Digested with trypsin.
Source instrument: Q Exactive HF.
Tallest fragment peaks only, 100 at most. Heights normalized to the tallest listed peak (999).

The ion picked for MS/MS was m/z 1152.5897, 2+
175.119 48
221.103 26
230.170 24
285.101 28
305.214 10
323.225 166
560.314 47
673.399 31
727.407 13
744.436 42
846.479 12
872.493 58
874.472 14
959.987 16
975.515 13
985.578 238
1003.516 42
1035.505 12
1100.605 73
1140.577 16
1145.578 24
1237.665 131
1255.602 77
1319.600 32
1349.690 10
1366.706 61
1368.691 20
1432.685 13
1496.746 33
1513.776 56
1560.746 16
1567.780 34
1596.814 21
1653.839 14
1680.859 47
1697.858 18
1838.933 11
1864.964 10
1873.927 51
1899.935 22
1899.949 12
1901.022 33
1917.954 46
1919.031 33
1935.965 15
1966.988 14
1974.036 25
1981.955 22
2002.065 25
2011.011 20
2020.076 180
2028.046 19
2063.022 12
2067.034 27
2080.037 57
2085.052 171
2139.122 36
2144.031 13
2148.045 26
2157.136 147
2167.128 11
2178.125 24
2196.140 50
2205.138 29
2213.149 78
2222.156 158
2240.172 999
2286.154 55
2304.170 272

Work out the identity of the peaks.
175.119 y1+ +R, 560.314 y5+, 673.399 y6+ +L, 744.436 y7+ +A, 872.493 y8+ +Q, 985.578 y9+ +I, 1100.605 y10+ +D, 1237.665 y11+ +H, 1366.706 y12+ +E, 1513.776 y13+ +F, 1319.600 b8+, 1432.685 b9+ +I, 1560.746 b10+ +Q, 727.407 y7-NH3+, 1349.690 y12-NH3+, 1496.746 y13-NH3+, 1596.814 y14-H2O+, 1697.858 y15-H2O+, 874.472 b5-CH4SO+, 1003.516 b6-CH4SO+, 1140.577 b7-CH4SO+, 1255.602 b8-CH4SO+, 1368.691 b9-CH4SO+, 1567.780 b11-CH4SO+, 1680.859 b12-CH4SO+, 1838.933 b14-CH4SO+, 1966.988 b15-CH4SO+, 2304.170 prec+, 305.214 cleaved tag

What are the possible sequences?
[TMTpro]-M[Oxidation]HTTFEHDIQALGTQVR
Match probability: 99%

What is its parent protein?
Spectrin beta chain (Sptbn1, A6JQC5), residues 1845 to 1861 (other genes whose proteins hold it: 1).